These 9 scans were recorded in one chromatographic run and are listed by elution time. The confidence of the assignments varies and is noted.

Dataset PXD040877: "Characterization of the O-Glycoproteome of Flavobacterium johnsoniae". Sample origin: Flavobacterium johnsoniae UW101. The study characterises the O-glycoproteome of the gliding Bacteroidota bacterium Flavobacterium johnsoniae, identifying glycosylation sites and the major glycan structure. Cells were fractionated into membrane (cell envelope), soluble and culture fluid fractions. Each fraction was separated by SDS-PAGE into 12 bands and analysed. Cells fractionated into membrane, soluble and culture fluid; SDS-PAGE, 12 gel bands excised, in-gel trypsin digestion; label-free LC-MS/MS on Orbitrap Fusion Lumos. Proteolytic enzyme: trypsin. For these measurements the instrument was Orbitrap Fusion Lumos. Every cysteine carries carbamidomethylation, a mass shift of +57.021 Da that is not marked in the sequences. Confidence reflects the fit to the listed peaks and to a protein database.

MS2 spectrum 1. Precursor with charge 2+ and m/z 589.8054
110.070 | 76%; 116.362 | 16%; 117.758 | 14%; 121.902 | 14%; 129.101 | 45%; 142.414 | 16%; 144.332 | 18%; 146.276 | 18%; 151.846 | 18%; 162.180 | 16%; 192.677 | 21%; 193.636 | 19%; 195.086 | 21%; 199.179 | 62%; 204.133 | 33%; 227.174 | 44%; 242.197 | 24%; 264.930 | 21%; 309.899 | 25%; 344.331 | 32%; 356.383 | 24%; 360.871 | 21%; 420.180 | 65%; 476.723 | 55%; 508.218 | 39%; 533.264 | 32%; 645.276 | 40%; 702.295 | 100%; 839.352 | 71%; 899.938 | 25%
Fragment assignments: imm(H) (110.07), y1-H2O (129.10), internal-HG (195.09), a2 (199.18), y2 (204.13), b2 (227.17), y8 2+ (420.18), y9 2+ (476.72), y5 (508.22), y10 2+ (533.26), y6 (645.28), y7 (702.30), y8 (839.35)
Match: ILLHGHSGCGK (prob. 0.99)

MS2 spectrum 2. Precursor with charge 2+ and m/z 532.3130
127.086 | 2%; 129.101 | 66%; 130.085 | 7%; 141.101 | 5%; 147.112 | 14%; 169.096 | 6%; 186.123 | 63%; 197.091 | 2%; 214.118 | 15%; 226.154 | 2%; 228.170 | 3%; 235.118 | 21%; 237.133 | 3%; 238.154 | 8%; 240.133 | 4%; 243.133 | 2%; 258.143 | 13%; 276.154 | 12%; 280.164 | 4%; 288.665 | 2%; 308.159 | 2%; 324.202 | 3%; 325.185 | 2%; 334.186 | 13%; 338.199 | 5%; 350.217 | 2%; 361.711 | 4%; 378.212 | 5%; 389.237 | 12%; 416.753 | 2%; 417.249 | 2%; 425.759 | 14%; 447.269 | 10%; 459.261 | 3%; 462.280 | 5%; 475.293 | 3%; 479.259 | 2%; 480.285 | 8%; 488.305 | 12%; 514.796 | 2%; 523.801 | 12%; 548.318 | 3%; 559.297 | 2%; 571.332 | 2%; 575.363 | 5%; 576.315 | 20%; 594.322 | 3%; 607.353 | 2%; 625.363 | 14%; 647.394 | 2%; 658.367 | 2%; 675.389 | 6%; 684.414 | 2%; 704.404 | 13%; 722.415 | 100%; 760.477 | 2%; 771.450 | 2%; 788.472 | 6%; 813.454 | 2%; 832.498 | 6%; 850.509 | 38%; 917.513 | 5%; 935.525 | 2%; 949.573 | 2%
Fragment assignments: y1-H2O (129.10), y1-NH3 (130.09), y1 (147.11), a2 (186.12), b2-NH3 (197.09), b2 (214.12), internal-KP (226.15), internal-VK (228.17), internal-PH (235.12), internal-HV (237.13), internal-LE (243.13), y2-H2O (258.14), y2 (276.15), b5 2+ (288.67), b3-H2O (324.20), b3-NH3 (325.19), internal-PHV (334.19), b6 2+ (338.20), internal-HVL (350.22), y6 2+ (361.71), y3 (389.24), y7-H2O 2+ (416.75), y7-NH3 2+ (417.25), y7 2+ (425.76), internal-PHVL (447.27), b8 2+ (459.26), internal-VKPH (462.28), y8 2+ (475.29), internal-HVLE (479.26), y4 (488.31), p-NH3 2+ (523.80), b5-NH3 (559.30), internal-PHVLE (576.32), y5-H2O (607.35), y5 (625.36), a6 (647.39), b6-NH3 (658.37), b6 (675.39), y6-H2O (704.40), y6 (722.42), a7 (760.48), b7-NH3 (771.45), b7 (788.47), y7-H2O (832.50), y7 (850.51), b8 (917.51), y8 (949.57)
Match: NVKPHVLEK (prob. 0.99)

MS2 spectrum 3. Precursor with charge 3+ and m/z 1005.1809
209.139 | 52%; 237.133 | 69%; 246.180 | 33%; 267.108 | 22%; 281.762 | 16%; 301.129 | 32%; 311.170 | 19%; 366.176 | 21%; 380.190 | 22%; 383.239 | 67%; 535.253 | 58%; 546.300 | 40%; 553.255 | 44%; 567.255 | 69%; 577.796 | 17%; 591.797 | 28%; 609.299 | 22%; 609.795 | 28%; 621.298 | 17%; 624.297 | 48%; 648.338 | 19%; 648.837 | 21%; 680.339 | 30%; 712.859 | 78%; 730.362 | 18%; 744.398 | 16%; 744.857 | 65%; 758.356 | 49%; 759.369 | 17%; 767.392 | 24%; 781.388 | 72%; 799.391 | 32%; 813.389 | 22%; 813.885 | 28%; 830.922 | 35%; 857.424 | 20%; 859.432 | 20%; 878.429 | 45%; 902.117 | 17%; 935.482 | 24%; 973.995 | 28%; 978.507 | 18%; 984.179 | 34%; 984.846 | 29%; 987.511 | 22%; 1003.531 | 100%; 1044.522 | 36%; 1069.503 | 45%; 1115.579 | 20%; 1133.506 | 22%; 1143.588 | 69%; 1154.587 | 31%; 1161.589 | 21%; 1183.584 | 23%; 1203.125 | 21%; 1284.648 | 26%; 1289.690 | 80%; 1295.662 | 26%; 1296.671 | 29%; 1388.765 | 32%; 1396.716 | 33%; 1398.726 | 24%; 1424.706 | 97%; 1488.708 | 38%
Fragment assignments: y2 (246.18), internal-PNV (311.17), internal-EHV (366.18), internal-LEH (380.19), y3 (383.24), y4 (546.30), b9 2+ (567.26), internal-PNVFY (621.30), b11 2+ (680.34), b12 2+ (744.86), internal-PNVFYH (758.36), b13 2+ (813.39), b13 2+ isotope (813.89), y8 (1003.53), b9-CH4SO (1069.50), b9 (1133.51), y11 (1289.69), b11-CH4SO (1295.66), b11-CH4SO isotope (1296.67), y12 (1388.77), b12-CH4SO (1424.71), b12 (1488.71)
Match: LAESERM[Oxidation]YHLLEHVGTKPNVFYHVK (prob. 0.90)

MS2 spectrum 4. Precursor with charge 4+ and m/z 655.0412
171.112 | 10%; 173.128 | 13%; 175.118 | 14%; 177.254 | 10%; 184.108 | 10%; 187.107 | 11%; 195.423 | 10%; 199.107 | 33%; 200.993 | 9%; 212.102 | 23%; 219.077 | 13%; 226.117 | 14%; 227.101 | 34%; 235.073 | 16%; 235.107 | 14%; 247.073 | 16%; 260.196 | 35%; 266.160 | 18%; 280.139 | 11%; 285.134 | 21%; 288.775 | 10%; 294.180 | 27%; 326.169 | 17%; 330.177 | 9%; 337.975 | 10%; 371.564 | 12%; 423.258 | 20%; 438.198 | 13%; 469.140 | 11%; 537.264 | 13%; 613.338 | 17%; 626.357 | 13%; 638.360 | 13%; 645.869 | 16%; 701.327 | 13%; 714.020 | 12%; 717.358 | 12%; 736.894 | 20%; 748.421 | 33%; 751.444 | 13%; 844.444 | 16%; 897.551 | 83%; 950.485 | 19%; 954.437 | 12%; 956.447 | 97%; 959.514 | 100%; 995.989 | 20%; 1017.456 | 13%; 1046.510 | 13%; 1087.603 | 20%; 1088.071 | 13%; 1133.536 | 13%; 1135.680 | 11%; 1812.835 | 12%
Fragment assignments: a2 (219.08), b2 (247.07), y2 (260.20), internal-PEV (326.17), y3 (423.26), internal-PNPE (438.20), internal-SM[Oxidation]M[Oxidation]S (469.14), internal-PNPEV (537.26), y12 2+ (736.89), y6 (748.42), y7-H2O (844.44), y8 (959.51), y9 (1087.60)
Match: MDSM[Oxidation]M[Oxidation]SSEDVTFHKPNPEVYLK (prob. 0.80)

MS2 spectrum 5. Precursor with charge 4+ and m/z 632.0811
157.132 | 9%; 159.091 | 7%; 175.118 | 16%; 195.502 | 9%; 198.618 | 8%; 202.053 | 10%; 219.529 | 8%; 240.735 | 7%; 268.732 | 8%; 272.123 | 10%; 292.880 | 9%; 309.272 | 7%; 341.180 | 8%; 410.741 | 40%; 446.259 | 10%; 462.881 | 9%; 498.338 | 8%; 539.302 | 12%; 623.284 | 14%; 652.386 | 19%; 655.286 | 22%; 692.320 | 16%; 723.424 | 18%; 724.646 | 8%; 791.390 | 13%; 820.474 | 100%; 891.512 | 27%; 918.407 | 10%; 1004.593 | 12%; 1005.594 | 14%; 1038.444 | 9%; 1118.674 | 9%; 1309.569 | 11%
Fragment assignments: y1 (175.12), internal-GVD (272.12), y7 2+ (410.74), y8 2+ (446.26), y4 (539.30), y5 (652.39), b12 2+ (655.29), y6 (723.42), y7 (820.47), y8 (891.51), y9 (1004.59), y9 isotope (1005.59), b9 (1038.44), b12 (1309.57)
Match: AM[Oxidation]GNEVKEYGVDVLLAPALNIHR (prob. 0.90)

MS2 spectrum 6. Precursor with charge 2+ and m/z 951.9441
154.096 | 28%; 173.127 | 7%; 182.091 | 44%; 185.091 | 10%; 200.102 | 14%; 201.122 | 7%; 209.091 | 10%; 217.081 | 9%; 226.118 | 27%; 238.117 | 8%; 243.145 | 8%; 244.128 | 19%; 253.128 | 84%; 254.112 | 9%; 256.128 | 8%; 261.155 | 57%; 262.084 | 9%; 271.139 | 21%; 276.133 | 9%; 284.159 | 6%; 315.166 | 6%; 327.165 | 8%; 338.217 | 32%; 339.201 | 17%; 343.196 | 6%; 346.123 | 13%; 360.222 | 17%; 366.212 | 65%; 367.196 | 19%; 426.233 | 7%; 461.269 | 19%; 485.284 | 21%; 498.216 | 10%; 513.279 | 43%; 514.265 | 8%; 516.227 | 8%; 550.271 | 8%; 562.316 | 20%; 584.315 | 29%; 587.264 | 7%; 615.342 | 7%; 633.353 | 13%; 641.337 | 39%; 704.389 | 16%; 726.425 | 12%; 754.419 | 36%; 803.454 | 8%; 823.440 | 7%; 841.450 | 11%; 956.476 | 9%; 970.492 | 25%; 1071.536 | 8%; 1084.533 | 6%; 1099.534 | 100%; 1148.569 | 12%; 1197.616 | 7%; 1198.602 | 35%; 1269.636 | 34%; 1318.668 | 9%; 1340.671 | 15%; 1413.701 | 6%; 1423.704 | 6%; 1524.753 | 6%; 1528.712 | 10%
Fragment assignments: b2 (262.08), y8 (956.48), y9 (1084.53), y10 (1197.62), y12 (1413.70), y13 (1528.71)
Match: M[Oxidation]NIDTDLQFAYTEGIR (prob. 0.90)

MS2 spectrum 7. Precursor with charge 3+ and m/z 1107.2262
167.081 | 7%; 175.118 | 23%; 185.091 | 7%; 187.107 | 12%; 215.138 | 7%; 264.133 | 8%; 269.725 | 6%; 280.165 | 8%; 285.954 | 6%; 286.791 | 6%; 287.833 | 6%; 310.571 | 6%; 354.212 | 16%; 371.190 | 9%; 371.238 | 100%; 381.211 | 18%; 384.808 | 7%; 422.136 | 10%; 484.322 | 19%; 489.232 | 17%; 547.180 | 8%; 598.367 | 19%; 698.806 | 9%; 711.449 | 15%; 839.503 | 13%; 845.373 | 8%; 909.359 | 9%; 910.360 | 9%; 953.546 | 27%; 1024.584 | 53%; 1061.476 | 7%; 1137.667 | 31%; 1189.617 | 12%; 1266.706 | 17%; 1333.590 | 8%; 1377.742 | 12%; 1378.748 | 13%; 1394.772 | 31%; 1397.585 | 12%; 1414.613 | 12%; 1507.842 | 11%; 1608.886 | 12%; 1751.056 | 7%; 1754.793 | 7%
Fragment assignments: internal-PS-H2O (167.08), y1 (175.12), internal-PS (185.09), internal-LT (215.14), a2 (264.13), y3-NH3 (354.21), internal-IQE (371.19), y3 (371.24), b3-NH3 (422.14), y4 (484.32), internal-PYLD (489.23), y5 (598.37), b11-H2O 2+ (698.81), y6 (711.45), y7 (839.50), b7-NH3 (909.36), b7-NH3 isotope (910.36), y8 (953.55), y9 (1024.58), y10 (1137.67), y11 (1266.71), y12-NH3 (1377.74), y12-NH3 isotope (1378.75), y12 (1394.77), b11-NH3 (1397.59), b11 (1414.61), y13 (1507.84), y14 (1608.89)
Match: QYM[Oxidation]TEKEPYLDPSLTIQELANQINIPVR (prob. 0.99)

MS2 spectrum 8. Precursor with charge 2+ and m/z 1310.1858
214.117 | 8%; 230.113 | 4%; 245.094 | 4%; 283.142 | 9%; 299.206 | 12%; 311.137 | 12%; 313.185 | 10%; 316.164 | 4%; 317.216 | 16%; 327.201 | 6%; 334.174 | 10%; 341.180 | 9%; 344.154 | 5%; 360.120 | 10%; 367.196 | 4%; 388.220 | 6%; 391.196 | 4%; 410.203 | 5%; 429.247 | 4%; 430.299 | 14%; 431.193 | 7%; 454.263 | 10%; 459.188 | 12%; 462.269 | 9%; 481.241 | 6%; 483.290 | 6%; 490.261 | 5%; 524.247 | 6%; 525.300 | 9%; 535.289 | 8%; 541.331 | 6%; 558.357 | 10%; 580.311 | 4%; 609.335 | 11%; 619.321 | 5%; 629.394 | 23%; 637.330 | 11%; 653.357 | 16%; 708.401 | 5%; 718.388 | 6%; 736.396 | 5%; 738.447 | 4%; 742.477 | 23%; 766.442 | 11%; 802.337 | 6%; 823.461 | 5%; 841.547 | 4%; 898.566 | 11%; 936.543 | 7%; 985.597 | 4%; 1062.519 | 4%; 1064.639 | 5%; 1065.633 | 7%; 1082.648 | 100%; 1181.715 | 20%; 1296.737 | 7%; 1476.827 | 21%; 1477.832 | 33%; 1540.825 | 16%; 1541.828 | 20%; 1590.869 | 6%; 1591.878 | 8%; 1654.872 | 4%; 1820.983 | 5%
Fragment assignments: b3 (214.12), internal-TQ (230.11), internal-PM[Oxidation] (245.09), internal-YF-CO (283.14), y3-H2O (299.21), internal-YF (311.14), internal-LAQ (313.19), y3 (317.22), b4 (327.20), internal-GIY (334.17), internal-VPSG (341.18), internal-TQN (344.15), internal-PM[Oxidation]D (360.12), internal-YFV (410.20), y4 (430.30), internal-PSGVL (454.26), internal-PM[Oxidation]DV (459.19), a5 (462.27), internal-GIYF (481.24), b5 (490.26), internal-PSGVLA (525.30), y5-NH3 (541.33), y5 (558.36), a6 (609.34), b6-H2O (619.32), y6 (629.39), b6 (637.33), a7 (708.40), b7-H2O (718.39), b7 (736.40), y7 (742.48), y8 (841.55), y9 (898.57), y10 (985.60), b10-NH3 (1062.52), y11-H2O (1064.64), y11-NH3 (1065.63), y11 (1082.65), y12 (1181.72), y13 (1296.74), y15-CH4SO (1476.83), y15-CH4SO isotope (1477.83), y15 (1540.83), y15 isotope (1541.83), y16-CH4SO (1590.87), y16-CH4SO isotope (1591.88), y16 (1654.87)
Match: GVGIYFVTQNPM[Oxidation]DVPSGVLAQLGLK (prob. 0.99)

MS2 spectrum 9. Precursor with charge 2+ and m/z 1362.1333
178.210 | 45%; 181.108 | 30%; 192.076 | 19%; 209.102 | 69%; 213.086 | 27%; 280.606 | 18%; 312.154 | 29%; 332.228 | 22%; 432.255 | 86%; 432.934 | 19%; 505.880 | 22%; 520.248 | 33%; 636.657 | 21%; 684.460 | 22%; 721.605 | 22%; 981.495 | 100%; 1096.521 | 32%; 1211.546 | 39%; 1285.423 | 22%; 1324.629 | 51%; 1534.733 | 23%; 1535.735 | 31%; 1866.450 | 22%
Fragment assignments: a2 (181.11), b2 (209.10), internal-PD (213.09), internal-PDV (312.15), y4 (432.26), b5 (520.25), y9 (981.50), y10 (1096.52), y11 (1211.55), y12 (1324.63), y14-NH3 (1534.73), y14-NH3 isotope (1535.74)
Match: AHPDVFNM[Oxidation]MLQVLDDGYLTDSLGR (prob. 0.50) / AHPDVFNMM[Oxidation]LQVLDDGYLTDSLGR (prob. 0.40)